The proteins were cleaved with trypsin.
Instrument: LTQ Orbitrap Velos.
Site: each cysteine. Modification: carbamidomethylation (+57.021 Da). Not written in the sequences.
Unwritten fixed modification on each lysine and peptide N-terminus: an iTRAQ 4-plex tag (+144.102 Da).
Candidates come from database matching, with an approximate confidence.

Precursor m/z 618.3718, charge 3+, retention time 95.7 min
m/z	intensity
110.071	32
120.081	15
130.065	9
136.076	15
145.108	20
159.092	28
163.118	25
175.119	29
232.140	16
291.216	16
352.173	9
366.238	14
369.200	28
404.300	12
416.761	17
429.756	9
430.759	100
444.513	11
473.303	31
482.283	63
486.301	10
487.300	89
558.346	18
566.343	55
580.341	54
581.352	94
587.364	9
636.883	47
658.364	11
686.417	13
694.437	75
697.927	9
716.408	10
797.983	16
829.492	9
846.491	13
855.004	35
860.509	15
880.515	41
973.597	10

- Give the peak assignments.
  {"immonium H": 110.071, "whole tag": 145.108, "immonium W": 159.092, "y1+": 175.119, "y2+": 232.140, "y3-NH3+": 352.173, "b4++": 366.238, "y3+": 369.200, "b5++": 430.759, "y4+": 482.283, "b6++": 487.300, "b7++": 580.341, "y5+": 581.352, "b8++": 636.883, "b9++": 686.417, "y6+": 694.437, "y10++": 697.927, "y12++": 797.983, "b5+": 860.509, "y7+": 880.515, "b6+": 973.597}

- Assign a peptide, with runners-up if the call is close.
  {"NSLKELWLVIHGR": "firm, 99%"}

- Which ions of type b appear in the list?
  b4, b5, b6, b7, b8 and b9.

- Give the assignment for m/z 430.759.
  The peak at m/z 430.759 is assigned to b5++, which represents the first 5 residues (NSLKE), charge 2+.

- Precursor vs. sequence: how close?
  Calculation gives m/z 618.3715, hence an error of +0.5 ppm.

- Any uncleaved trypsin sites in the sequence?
  1 in total, after K4.